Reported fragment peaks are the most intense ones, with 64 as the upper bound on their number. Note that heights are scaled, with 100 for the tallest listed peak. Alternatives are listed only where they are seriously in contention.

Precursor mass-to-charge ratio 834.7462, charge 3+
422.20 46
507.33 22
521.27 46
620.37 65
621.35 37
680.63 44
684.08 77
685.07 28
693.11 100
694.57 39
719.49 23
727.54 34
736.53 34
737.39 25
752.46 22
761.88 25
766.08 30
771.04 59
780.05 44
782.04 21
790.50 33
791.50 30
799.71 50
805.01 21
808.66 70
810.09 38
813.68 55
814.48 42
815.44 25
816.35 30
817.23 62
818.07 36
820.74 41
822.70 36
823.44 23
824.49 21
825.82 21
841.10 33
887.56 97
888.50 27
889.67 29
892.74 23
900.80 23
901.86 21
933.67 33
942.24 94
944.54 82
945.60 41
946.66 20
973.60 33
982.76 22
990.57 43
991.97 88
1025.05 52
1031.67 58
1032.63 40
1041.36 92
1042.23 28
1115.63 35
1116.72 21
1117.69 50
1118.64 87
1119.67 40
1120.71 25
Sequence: LRPSASGGSASSGPTASSGPAVVVSC(cam)R
ID confidence: 99%
Modified residues: carbamidomethylation on C26
Elemental formula: C101H172N34O38S
Theoretical neutral mass: 2501.2292 Da
Error: -5.0 ppm
Cleavages seen: 12 of 26
Protein: Uncharacterized protein (CHLRE_10g466300v5, A0A2K3DC91)
Taxon: Chlamydomonas reinhardtii
Observed mass: 2501.217 Da
Fragment matches:
422.20 46 y3
507.33 22 b5-18
521.27 46 y4
620.37 65 y5
621.35 37 none
680.63 44 none
684.08 77 none
685.07 28 none
693.11 100 b16^2+
694.57 39 y14^2+
719.49 23 y6
727.54 34 none
736.53 34 b17^2+
737.39 25 none
752.46 22 none
761.88 25 none
766.08 30 none
771.04 59 none
780.05 44 b18^2+
782.04 21 none
790.50 33 y7
791.50 30 none
799.71 50 none
805.01 21 none
808.66 70 b19^2+
810.09 38 y17^2+
813.68 55 none
814.48 42 none
815.44 25 none
816.35 30 none
817.23 62 none
818.07 36 none
820.74 41 none
822.70 36 none
823.44 23 none
824.49 21 none
825.82 21 none
841.10 33 none
887.56 97 y8
888.50 27 y8 isotope
889.67 29 none
892.74 23 b21^2+
900.80 23 none
901.86 21 none
933.67 33 none
942.24 94 b22^2+
944.54 82 y9
945.60 41 y9 isotope
946.66 20 none
973.60 33 none
982.76 22 b23-18^2+
990.57 43 none
991.97 88 none
1025.05 52 y23^2+
1031.67 58 y10
1032.63 40 y10 isotope
1041.36 92 b24^2+
1042.23 28 none
1115.63 35 b13
1116.72 21 b13 isotope
1117.69 50 none
1118.64 87 y11
1119.67 40 y11 isotope
1120.71 25 none

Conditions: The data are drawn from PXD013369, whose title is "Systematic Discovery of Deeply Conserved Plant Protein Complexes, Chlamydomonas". Origin (species): Chlamydomonas reinhardtii. enzyme=trypsin. Fragment masses are of low resolution, good to about 0.5 m/z.